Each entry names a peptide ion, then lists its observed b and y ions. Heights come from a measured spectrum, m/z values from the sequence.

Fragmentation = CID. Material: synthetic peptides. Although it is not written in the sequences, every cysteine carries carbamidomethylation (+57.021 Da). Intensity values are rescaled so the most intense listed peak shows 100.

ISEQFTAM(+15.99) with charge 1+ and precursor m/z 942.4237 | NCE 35
330.1660	1	b(3)+
338.1380	2	y(3)+
458.2245	4	b(4)+
485.2065	20	y(4)+
605.2930	23	b(5)+
613.2650	13	y(5)+
706.3406	21	b(6)+
742.3076	18	y(6)+
777.3777	100	b(7)+
829.3397	3	y(7)+

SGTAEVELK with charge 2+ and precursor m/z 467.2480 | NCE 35
145.0608	8	b(2)+
147.1128	22	y(1)+
244.6576	8	y(4)++
246.1084	39	b(3)+
260.1969	56	y(2)+
317.1456	17	b(4)+
344.6974	6	y(6)++
389.2395	28	y(3)+
395.2213	89	y(7)++
423.7320	11	y(8)++
446.1881	19	b(5)+
488.3079	53	y(4)+
545.2566	56	b(6)+
617.3505	94	y(5)+
674.2991	19	b(7)+
688.3876	100	y(6)+
787.3832	25	b(8)+
789.4352	36	y(7)+
846.4567	3	y(8)+

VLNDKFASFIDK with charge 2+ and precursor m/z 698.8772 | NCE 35
213.1598	8	b(2)+
262.1397	25	y(2)+
327.2027	5	b(3)+
375.2238	11	y(3)+
442.2296	23	b(4)+
478.2660	7	y(8)++
522.2922	17	y(4)+
535.7795	5	y(9)++
568.3110	4	b(10)++
570.3246	10	b(5)+
592.8010	93	y(10)++
609.3243	34	y(5)+
649.3430	53	y(11)++
680.3614	56	y(6)+
717.3930	17	b(6)+
788.4301	19	b(7)+
827.4298	100	y(7)+
875.4622	10	b(8)+
955.5247	42	y(8)+
1022.5306	15	b(9)+
1070.5516	26	y(9)+
1135.6146	24	b(10)+
1184.5946	44	y(10)+
1250.6416	30	b(11)+